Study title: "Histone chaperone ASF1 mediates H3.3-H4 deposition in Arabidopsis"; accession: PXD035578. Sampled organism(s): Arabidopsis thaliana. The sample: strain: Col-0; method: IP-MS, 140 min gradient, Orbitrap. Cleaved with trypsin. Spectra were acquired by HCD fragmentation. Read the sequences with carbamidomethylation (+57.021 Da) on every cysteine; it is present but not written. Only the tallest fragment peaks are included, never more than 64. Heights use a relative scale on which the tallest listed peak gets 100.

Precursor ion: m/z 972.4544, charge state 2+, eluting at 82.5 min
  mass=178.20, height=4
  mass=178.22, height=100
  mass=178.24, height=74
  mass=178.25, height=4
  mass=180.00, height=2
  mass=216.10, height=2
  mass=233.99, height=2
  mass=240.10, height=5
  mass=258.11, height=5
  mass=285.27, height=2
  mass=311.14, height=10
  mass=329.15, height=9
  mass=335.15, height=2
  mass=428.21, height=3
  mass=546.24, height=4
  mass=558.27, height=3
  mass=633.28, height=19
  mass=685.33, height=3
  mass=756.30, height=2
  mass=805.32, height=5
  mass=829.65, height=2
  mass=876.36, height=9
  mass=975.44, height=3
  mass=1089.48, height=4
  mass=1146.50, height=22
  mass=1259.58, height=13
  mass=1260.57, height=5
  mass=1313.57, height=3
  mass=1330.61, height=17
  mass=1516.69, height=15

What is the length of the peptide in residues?
The peptide has 18 residues.

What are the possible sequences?
EQAVWALGNVAGDSPNCR
Est. probability: 99%
Next best: none

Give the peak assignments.
b2-18 240.10, b2 258.11, b3-18 311.14, b3 329.15, y2 335.15, b4 428.21, y4 546.24, y5 633.28, b6 685.33, y7 805.32, y8 876.36, y9 975.44, y10 1089.48, y11 1146.50, y12 1259.58, y13 1330.61, y14 1516.69